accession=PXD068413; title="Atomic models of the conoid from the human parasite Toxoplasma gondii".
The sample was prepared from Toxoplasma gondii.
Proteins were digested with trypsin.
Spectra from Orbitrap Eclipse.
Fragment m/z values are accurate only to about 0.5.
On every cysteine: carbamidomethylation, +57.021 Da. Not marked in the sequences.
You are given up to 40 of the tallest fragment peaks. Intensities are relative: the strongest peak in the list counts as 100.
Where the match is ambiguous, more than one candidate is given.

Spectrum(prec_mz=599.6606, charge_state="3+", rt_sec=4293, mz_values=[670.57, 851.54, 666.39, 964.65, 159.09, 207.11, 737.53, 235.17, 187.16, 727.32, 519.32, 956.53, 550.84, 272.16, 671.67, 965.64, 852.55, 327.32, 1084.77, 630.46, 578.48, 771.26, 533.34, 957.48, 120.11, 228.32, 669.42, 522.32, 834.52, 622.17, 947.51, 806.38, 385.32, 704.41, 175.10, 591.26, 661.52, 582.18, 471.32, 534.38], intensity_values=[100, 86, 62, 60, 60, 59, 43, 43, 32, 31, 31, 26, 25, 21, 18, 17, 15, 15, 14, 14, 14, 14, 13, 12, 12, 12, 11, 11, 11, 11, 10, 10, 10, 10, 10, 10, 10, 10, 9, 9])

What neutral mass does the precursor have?
1795.960 Da [(m/z − 1.00728) × 3].

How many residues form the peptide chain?
17 residues.

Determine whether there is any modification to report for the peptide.
No reportable modification.

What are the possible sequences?
SVASLPSAQSSLFHLPR, probability 99%

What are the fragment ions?
imm. F = 120.11, a2 = 159.09, y1 = 175.10, b2 = 187.16, y2 = 272.16, b4-H2O = 327.32, y3 = 385.32, y4 = 522.32, y10++ = 578.48, y11++ = 622.17, y12-H2O++ = 661.52, y5 = 669.42, y12++ = 670.57, y13++ = 727.32, y15++ = 806.38, y7-H2O = 851.54, y7-H2O isotope = 852.55, y8 = 956.53, y8 isotope = 957.48, y9 = 1084.77

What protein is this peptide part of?
Uncharacterized protein (TGME49_244600, S8GPT0), residues 277 to 293.